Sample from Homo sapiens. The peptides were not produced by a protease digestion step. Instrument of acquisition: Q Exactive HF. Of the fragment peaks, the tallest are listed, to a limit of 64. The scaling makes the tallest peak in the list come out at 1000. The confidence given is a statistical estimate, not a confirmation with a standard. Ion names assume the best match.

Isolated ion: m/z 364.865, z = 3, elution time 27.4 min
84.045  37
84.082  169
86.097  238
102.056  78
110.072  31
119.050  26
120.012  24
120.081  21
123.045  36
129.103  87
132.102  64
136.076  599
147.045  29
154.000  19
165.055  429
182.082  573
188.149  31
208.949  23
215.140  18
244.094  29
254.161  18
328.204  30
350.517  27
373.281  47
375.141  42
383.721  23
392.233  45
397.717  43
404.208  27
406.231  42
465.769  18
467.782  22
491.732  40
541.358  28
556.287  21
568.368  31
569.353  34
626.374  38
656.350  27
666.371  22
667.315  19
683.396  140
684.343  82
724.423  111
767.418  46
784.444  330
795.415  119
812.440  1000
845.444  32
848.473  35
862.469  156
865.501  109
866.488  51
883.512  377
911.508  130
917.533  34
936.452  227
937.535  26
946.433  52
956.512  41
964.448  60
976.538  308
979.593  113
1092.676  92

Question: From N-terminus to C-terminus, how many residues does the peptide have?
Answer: Number of residues: 10.

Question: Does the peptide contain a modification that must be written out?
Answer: Negative.

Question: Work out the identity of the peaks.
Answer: 84.045 is immonium E-18, 84.082 is immonium K-17, 102.056 is immonium E, 136.076 is immonium Y, 182.082 is y1, 244.094 is internal-GGE, 397.717 is b8-18^2, 541.358 is a5, 569.353 is b5, 626.374 is b6, 666.371 is b7-17, 683.396 is b7, 784.444 is a8, 795.415 is b8-17, 812.440 is b8, 883.512 is a9, 911.508 is b9

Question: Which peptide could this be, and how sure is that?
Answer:
* KQRGVGGEVY (0.99)

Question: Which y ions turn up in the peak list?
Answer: y1.

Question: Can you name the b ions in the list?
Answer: b5, b6, b7, b8 and b9.

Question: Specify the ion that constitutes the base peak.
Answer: Assignment for m/z 812.440: b8, i.e. the first 8 residues (KQRGVGGE), charge 1+.

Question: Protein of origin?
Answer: B-cell CLL/lymphoma 9-like protein (BCL9L, Q86UU0), residues 1437 to 1446.